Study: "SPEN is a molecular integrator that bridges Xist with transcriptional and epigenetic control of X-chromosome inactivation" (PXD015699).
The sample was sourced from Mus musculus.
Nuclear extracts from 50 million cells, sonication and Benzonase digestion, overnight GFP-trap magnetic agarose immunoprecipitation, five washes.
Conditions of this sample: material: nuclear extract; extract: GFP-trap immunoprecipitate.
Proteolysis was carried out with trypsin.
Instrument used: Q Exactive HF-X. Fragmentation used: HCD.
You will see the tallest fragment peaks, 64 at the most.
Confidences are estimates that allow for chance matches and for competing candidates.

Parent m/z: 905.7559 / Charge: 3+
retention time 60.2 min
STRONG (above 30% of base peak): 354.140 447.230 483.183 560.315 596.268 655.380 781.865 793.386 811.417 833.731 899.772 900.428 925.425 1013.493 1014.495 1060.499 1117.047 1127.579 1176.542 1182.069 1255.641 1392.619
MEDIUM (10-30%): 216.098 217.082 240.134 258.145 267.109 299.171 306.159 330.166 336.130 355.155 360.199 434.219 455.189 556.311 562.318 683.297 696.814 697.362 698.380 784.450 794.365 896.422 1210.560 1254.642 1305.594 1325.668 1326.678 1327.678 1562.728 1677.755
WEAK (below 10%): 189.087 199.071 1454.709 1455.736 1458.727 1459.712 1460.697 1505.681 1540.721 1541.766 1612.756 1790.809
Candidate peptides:
* SEHEISEIIDGLSEQENNEKQMR [99%]
Monoisotopic mass: 2714.2454 Da
Bonds covered: 15 of 22
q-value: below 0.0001
Species: Mus musculus
Residues the ladder does not order: S1-E2, E7-I8, Q15-E19, M22-R23
Fragment annotation: a2 189.09 | b2-H2O 199.07 | b2 217.08 | int. EH 267.11 | y2 306.16 | int. EIS 330.17 | b3-H2O 336.13 | b3 354.14 | y3 434.22 | a4 455.19 | b4 483.18 | y4 562.32 | b5 596.27 | b6 683.30 | y11²⁺ 696.81 | y13²⁺ 781.87 | y21³⁺ 833.73 | b8 925.43 | y18²⁺ 1060.50 | y19²⁺ 1117.05 | y9 1176.54 | b11 1210.56 | y10 1305.59 | y11 1392.62 | y13 1562.73 | y14 1677.76
Likely co-fragmented peptide: KENALVQMADASQAQLAMNHLSGQR [z=3] - b2 258.15 | y3 360.20 | y4 447.23 | b5 556.31 | y5 560.32 | b6 655.38 | y7 811.42 | y9 1013.49 | y11 1254.64 | y12 1325.67